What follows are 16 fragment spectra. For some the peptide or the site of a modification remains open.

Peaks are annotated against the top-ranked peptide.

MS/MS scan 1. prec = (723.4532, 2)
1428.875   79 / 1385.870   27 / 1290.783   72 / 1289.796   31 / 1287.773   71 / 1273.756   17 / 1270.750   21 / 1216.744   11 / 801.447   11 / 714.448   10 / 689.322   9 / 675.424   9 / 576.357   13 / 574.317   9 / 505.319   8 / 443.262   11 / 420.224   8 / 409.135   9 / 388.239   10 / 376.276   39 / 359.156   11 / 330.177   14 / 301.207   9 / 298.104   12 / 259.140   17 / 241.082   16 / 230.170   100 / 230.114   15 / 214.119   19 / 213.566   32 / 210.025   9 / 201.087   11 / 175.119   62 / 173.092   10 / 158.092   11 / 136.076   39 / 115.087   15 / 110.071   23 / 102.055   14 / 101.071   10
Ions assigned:
y1 +R 175.12
b2 +[TMT6plex]-GT 388.24
b3 +W 574.32
b5 +VQ 801.45
y1-NH3 158.09
parent-H2O^2 714.45
Imm-Q 101.07
intact tag 230.17
Ranked matches:
- [TMT6plex]-GTWVQLK[TMT6plex]R, 90%
From protein: Large ribosomal subunit protein eL21 (RPL21, P46778); Residues the ladder does not order: G1-T2, V4-Q5, L6-K7

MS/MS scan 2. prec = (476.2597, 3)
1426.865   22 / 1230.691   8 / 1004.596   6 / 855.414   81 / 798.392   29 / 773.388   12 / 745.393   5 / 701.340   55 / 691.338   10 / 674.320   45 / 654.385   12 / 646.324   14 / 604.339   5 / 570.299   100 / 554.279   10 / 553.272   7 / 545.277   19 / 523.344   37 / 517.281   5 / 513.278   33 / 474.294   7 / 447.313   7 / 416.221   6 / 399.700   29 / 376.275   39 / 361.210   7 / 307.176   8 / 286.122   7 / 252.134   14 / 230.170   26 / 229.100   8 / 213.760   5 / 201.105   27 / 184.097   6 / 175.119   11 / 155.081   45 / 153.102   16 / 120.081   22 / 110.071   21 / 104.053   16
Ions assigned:
y1 +K[TMT6plex] 376.28
y2 +F 523.34
y3 +M 654.39
b3 +[TMT6plex]-EGE 545.28
b4 +E 674.32
b5 +V 773.39
a3 517.28
a4 646.32
a5 745.39
Imm-M 104.05
Imm-F 120.08
intact tag 230.17
Ranked matches:
- [TMT6plex]-EGEEVMFK[TMT6plex], 99%
From protein: Cytoplasmic dynein 1 heavy chain 1 (DYNC1H1, Q14204); Residues the ladder does not order: E1-E3

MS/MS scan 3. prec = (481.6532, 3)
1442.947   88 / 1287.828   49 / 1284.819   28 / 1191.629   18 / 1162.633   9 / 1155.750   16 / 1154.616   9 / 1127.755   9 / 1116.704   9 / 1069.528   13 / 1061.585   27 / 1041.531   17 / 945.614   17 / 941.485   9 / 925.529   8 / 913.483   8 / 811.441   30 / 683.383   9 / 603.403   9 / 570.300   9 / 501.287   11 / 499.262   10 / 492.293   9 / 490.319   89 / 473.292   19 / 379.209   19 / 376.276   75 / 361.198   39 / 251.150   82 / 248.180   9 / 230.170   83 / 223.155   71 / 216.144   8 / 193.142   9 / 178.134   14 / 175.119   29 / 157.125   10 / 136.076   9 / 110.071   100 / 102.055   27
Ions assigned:
y1 +R 175.12
b5 945.61
b7 +PL 1155.75
a7 1127.76
parent 1442.95
intact tag 230.17
Ranked matches:
- [TMT6plex]-IK[TMT6plex]ASSPLLR, 90%
From protein: MHC class II regulatory factor RFX1 (RFX1, P22670); Residues the ladder does not order: I1-S5, P6-L7

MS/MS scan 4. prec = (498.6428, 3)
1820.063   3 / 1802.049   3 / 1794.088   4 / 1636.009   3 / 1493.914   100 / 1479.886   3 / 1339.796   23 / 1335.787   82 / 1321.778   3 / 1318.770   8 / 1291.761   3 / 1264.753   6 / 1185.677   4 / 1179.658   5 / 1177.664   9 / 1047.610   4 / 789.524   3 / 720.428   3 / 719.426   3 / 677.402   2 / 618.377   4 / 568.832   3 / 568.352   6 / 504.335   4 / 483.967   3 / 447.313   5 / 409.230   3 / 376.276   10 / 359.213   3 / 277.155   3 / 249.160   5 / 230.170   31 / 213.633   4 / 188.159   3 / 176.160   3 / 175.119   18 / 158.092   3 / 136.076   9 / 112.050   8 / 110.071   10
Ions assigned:
y1 +K[TMT6plex] 376.28
y2 +A 447.31
y4 +TE 677.40
y6^2 +TK[TMT6plex] 568.35
b1 +[TMT6plex]-E 359.21
b5 1047.61
a3 789.52
parent 1493.91
intact tag 230.17
Ranked matches:
- [TMT6plex]-ETK[TMT6plex]TEAK[TMT6plex], 45%
- [TMT6plex]-EK[TMT6plex]TTEAK[TMT6plex], 25%

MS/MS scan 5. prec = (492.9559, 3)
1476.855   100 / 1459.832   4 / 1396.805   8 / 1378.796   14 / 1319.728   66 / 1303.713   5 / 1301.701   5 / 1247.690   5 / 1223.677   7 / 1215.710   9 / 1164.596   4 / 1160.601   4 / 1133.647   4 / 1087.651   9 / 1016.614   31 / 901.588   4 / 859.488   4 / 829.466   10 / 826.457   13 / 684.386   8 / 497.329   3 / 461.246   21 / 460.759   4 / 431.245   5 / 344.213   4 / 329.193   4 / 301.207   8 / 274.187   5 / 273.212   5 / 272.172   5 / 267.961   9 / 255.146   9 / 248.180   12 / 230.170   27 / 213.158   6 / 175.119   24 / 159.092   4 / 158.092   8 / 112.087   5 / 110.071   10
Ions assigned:
y1 +R 175.12
y4 +AQS 461.25
y8 1133.65
b1 +[TMT6plex]-N 344.21
b2 +S 431.25
b4 +IK[TMT6plex] 901.59
b5 +D 1016.61
b6 +A 1087.65
b7 +Q 1215.71
y1-NH3 158.09
parent 1476.86
Imm-R-NH3 112.09
intact tag 230.17
Ranked matches:
- [TMT6plex]-NSIK[TMT6plex]DAQSR, 99%
From protein: Protein Shroom3 (SHROOM3, Q8TF72); Residues the ladder does not order: I3-K4

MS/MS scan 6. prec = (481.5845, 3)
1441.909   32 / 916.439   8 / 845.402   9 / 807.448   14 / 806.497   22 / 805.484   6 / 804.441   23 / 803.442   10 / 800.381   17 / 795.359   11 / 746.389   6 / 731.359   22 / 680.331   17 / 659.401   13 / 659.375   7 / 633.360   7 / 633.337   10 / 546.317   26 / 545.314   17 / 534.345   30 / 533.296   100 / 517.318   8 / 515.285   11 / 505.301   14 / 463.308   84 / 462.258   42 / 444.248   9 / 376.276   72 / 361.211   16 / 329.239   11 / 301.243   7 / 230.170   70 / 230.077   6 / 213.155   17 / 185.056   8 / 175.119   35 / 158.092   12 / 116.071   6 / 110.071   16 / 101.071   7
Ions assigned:
y1 +K[TMT6plex] 376.28
y2 +S 463.31
y3 +A 534.35
b1 +[TMT6plex]-M 361.21
b2 +T 462.26
b3 +A 533.30
b4 +M[Oxidation] 680.33
b5 +D 795.36
y3-NH3 517.32
y5-NH3 746.39
b2-H2O 444.25
b3-H2O 515.29
b5-CH4SO 731.36
b6-CH4SO 845.40
b7-CH4SO 916.44
a3 505.30
int DN 230.08
intact tag 230.17
Ranked matches:
- [TMT6plex]-MTAM[Oxidation]DNASK[TMT6plex], 99%
From protein: ATP synthase F(1) complex subunit gamma, mitochondrial (ATP5F1C, P36542); Residues the ladder does not order: none

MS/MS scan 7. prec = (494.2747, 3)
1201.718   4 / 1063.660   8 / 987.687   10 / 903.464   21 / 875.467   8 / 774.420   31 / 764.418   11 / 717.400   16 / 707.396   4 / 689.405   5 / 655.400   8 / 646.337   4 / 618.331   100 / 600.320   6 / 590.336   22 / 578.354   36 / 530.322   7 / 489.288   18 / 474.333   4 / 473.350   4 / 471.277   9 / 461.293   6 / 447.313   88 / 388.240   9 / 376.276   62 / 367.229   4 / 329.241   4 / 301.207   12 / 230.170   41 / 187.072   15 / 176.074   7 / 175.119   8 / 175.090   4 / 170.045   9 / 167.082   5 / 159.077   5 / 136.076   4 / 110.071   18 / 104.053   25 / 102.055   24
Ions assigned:
y1 +K[TMT6plex] 376.28
y2 +A 447.31
y3 +M 578.35
y4 +E 707.40
y5 +G 764.42
b1 +[TMT6plex]-A 301.21
b2 +S 388.24
b3 +T 489.29
b4 +E 618.33
b5 +V 717.40
b6 +G 774.42
b7 +E 903.46
b3-H2O 471.28
b4-H2O 600.32
a3 461.29
a4 590.34
a5 689.41
a7 875.47
int GE-CO 159.08
int GE 187.07
Imm-E 102.06
Imm-M 104.05
intact tag 230.17
Ranked matches:
- [TMT6plex]-ASTEVGEMAK[TMT6plex], 99%
From protein: Adenylate kinase 4, mitochondrial (AK4, P27144); Residues the ladder does not order: none

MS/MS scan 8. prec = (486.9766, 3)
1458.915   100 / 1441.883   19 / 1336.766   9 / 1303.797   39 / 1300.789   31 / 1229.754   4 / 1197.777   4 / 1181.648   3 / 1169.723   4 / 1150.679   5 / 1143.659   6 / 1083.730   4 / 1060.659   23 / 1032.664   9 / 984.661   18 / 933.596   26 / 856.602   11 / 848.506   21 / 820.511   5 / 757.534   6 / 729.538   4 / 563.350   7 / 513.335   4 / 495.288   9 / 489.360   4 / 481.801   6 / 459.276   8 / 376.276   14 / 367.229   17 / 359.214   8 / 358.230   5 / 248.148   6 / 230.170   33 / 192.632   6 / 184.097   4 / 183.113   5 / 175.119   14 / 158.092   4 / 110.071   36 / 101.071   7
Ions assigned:
y1 +R 175.12
b3 +[TMT6plex]-GK[TMT6plex]L 757.53
b4 +V 856.60
b5 +Q 984.66
b6 +V 1083.73
b7 +N 1197.78
y1-NH3 158.09
a3 729.54
parent 1458.92
Imm-Q 101.07
intact tag 230.17
Ranked matches:
- [TMT6plex]-GK[TMT6plex]LVQVNSR, 90%
From protein: Protein Wnt-5a (WNT5A, P41221); Residues the ladder does not order: G1-L3

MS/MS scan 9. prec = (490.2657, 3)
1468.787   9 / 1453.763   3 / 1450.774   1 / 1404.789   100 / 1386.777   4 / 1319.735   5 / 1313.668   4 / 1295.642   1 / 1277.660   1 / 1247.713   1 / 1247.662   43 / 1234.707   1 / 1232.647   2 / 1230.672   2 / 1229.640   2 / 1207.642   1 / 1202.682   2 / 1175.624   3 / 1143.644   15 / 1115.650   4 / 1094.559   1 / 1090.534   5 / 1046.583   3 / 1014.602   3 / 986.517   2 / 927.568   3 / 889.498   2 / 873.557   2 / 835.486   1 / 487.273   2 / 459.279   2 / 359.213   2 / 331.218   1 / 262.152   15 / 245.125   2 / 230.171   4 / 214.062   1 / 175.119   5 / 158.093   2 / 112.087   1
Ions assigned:
y1 +R 175.12
y2 +S 262.15
y5 +K[TMT6plex]SE 835.49
b1 +[TMT6plex]-E 359.21
b2 +Q 487.27
b6 1207.64
y1-NH3 158.09
y2-NH3 245.13
y7-CH4SO 1046.58
b4-CH4SO 927.57
b5-CH4SO 1014.60
b6-CH4SO 1143.64
b7-CH4SO 1230.67
b7-NH3 1277.66
a1 331.22
a2 459.28
parent 1468.79
Imm-R-NH3 112.09
intact tag 230.17
Ranked matches:
- [TMT6plex]-EQM[Oxidation]K[TMT6plex]SESR, 90%
From protein: Asparagine--tRNA ligase, cytoplasmic (NARS1, O43776); Residues the ladder does not order: K4-E6

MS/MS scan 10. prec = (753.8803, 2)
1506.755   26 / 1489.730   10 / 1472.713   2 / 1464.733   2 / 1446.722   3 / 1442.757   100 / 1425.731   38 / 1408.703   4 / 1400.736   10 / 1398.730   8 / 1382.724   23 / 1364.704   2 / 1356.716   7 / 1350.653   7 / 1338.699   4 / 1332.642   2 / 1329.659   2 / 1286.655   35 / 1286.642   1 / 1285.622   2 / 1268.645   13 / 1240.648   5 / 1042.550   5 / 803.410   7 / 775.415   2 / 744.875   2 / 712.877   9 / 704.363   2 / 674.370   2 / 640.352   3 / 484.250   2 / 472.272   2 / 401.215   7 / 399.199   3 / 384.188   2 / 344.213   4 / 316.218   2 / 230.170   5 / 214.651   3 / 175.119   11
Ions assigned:
y1 +R 175.12
y3 +PE 401.22
b1 +[TMT6plex]-N 344.21
b2 +Q 472.27
b4 +TT 674.37
b5 +E 803.41
b9 1332.64
y3-NH3 384.19
y5-CH4SO 640.35
b7-CH4SO 1042.55
b9-CH4SO 1268.65
a1 316.22
a5 775.42
parent-H2O^2 744.88
parent 1506.76
intact tag 230.17
Ranked matches:
- [TMT6plex]-NQTTEM[Oxidation]RPER, 90%
From protein: Cornulin (CRNN, Q9UBG3); Residues the ladder does not order: M6-R7, P8-E9

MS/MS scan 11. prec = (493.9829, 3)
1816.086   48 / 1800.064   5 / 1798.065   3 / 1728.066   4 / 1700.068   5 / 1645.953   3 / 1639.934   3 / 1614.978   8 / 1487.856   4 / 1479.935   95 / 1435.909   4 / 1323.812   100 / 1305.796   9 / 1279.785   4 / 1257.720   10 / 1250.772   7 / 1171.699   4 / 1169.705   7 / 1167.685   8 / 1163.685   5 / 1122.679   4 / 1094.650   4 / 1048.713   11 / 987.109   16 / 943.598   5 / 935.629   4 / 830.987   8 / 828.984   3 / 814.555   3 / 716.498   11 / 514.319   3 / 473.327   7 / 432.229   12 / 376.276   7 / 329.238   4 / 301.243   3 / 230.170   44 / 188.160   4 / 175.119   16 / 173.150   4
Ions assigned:
y1 +K[TMT6plex] 376.28
y4 +TTK[TMT6plex] 935.63
y5 +L 1048.71
b2 +[TMT6plex]-SD 432.23
y2-NH3 716.50
parent 1479.94
intact tag 230.17
Ranked matches:
- [TMT6plex]-SDLTTK[TMT6plex]K[TMT6plex], 90%
Residues the ladder does not order: S1-D2, T4-K6

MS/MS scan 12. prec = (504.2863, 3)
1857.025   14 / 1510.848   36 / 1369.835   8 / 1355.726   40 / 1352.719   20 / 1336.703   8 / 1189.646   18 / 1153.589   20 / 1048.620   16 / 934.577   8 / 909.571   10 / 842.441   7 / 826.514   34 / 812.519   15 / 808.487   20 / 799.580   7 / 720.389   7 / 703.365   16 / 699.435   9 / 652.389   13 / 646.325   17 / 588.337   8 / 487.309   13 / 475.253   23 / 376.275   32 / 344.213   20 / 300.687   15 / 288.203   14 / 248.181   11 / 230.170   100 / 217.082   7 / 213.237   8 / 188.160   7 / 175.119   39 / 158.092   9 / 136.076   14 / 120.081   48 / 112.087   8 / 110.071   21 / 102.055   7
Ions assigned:
y1 +K[TMT6plex] 376.28
y3 +FE 652.39
y4 +R 808.49
b1 +[TMT6plex]-N 344.21
b2 +M 475.25
b3 +L 588.34
b4 +D 703.37
y2-H2O 487.31
b5-NH3 842.44
parent 1510.85
Imm-E 102.06
Imm-R-NH3 112.09
Imm-F 120.08
intact tag 230.17
Ranked matches:
- [TMT6plex]-NMLDRFEK[TMT6plex], 99%
From protein: KxDL motif-containing protein 1 (KXD1, Q9BQD3); Residues the ladder does not order: F6-E7

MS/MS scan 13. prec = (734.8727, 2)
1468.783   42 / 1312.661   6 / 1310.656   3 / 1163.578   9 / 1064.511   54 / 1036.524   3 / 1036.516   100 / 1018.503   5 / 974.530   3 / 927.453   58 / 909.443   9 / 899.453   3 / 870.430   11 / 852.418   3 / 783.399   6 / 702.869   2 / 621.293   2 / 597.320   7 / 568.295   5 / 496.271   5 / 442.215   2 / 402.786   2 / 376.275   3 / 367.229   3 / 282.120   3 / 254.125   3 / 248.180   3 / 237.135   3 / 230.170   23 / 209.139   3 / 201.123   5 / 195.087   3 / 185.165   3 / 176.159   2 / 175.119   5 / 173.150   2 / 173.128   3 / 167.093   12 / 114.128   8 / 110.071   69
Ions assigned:
b1 +[TMT6plex]-H 367.23
b2 +E 496.27
b3 +T 597.32
b4 +W 783.40
b5 +S 870.43
b6 +G 927.45
b7 +H 1064.51
b8 +V 1163.58
b5-H2O 852.42
b6-H2O 909.44
a6 899.45
a7 1036.52
int GH-CO 167.09
int IS-CO 173.13
int GH 195.09
int IS 201.12
int HV-CO 209.14
int HV 237.14
int SGH 282.12
Imm-H 110.07
intact tag 230.17
Ranked matches:
- [TMT6plex]-HETWSGHVISS, 98%
From protein: Calcium-regulated heat-stable protein 1 (CARHSP1, Q9Y2V2); Residues the ladder does not order: I9-S11

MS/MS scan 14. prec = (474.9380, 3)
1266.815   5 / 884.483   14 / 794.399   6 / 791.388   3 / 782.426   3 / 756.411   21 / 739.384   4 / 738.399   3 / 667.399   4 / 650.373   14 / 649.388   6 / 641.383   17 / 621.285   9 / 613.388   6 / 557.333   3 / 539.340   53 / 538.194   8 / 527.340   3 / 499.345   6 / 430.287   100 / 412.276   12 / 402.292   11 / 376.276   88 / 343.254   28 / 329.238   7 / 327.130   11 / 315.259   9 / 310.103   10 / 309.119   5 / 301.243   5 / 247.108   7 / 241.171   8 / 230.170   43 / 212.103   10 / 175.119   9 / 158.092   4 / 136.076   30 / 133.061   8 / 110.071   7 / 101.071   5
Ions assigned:
y1 +K[TMT6plex] 376.28
y2 +Y 539.34
y3 +Q 667.40
y4 +D 782.43
b1 +[TMT6plex]-L 343.25
b2 +S 430.29
b3 +P 527.34
b4 +N 641.38
b5 +D 756.41
y3-H2O 649.39
y3-NH3 650.37
b2-H2O 412.28
b5-H2O 738.40
b5-NH3 739.38
a1 315.26
a2 402.29
a3 499.35
a4 613.39
int PN 212.10
int PND 327.13
Imm-Q 101.07
Imm-Y 136.08
intact tag 230.17
Ranked matches:
- [TMT6plex]-LSPNDQYK[TMT6plex], 99%
From protein: NADH dehydrogenase [ubiquinone] 1 alpha subcomplex subunit 4-like 2 (NDUFA4L2, Q9NRX3); Residues the ladder does not order: none

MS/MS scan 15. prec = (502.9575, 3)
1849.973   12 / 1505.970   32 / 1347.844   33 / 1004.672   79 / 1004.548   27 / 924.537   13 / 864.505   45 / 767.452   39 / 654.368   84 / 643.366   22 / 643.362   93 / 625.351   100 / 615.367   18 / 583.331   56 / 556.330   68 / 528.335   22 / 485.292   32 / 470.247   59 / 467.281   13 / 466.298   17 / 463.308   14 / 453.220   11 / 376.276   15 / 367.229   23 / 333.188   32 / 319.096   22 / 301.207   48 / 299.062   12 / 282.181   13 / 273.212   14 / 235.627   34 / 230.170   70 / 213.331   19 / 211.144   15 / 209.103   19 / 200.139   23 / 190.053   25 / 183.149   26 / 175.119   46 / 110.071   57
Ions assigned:
y1 +R 175.12
y3 +AS 333.19
y4 +H 470.25
y4^2 235.63
y5 +L 583.33
y6 +A 654.37
y7 +L 767.45
y8 +P 864.51
b1 +[TMT6plex]-A 301.21
b3 +PS 485.29
b4 +A 556.33
b5 +S 643.36
b8 +PLA 924.54
y4-NH3 453.22
b3-H2O 467.28
b5-H2O 625.35
a1 273.21
a4 528.34
a5 615.37
int PL-CO 183.15
int HA 209.10
int PL 211.14
int PLA 282.18
Imm-H 110.07
intact tag 230.17
Ranked matches:
- [TMT6plex]-APSASPLALHASR, 99%
From protein: MICAL-like protein 1 (MICALL1, Q8N3F8); Residues the ladder does not order: P2-S3, A11-S12

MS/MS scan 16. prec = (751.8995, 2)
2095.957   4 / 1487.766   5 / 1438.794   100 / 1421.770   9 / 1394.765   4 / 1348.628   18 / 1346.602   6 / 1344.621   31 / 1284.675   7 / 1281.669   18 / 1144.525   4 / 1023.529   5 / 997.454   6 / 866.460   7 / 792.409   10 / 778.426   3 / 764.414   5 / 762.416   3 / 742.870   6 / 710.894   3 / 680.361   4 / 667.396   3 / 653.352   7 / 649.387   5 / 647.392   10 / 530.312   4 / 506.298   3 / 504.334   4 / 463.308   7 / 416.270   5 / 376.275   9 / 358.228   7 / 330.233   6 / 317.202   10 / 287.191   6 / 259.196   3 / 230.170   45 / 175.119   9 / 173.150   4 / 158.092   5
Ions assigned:
y1 +K[TMT6plex] 376.28
y2 +S 463.31
b1 +[TMT6plex]-S 317.20
b2 +V 416.27
b3 +N 530.31
b5 +FD 792.41
y4-CH4SO 647.39
y5-CH4SO 762.42
y7-CH4SO 1023.53
a5 764.41
intact tag 230.17
Ranked matches:
- [TMT6plex]-SVNFDM[Oxidation]TSK[TMT6plex], 90%
From protein: Programmed cell death 6-interacting protein (PDCD6IP, Q8WUM4); Residues the ladder does not order: F4-D5, M6-T7

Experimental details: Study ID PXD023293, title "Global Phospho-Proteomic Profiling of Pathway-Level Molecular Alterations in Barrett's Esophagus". Sample from Homo sapiens. The proteins were cleaved with trypsin. These spectra were measured on Q Exactive HF-X. The software merged each recognised isotope cluster into one peak at charge 1.